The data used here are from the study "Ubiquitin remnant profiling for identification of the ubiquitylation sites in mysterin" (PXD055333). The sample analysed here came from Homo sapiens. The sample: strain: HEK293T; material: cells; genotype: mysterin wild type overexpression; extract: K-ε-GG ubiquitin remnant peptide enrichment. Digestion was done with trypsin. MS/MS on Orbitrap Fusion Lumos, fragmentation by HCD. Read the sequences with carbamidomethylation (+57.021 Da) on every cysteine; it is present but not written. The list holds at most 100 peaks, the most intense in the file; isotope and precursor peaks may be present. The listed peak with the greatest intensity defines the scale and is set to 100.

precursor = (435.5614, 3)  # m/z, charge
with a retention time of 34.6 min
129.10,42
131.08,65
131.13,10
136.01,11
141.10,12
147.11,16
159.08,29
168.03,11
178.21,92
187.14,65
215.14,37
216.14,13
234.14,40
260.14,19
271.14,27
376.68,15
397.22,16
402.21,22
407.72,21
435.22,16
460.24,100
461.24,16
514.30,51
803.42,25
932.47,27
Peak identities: y1 at 147.11; y2 at 234.14; y4 at 460.24; y6 at 803.42; y6 2+ at 402.21; y7 at 932.47; b2 at 159.08; y1-H2O at 129.10; y2-H2O at 216.14; a2 at 131.08; internal-TL-CO at 187.14; internal-TL at 215.14; y4 iso1 at 461.24
Top hit: SATLETK[GG]PESK, secure, 99%
Molecular formula: C54H93N15O22
Calculated monoisotopic mass: 1303.6620 Da
Precursor mass error: +0.3 ppm
Intensity explained: 62%
Bond coverage: 6 of 10
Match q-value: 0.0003
Protein: Interferon gamma receptor 1 (IFNGR1, P15260)
Observed mass: 1303.662 Da
Residues whose order the peaks leave open: S1-A2, T3-L4, T6-K7, P8-E9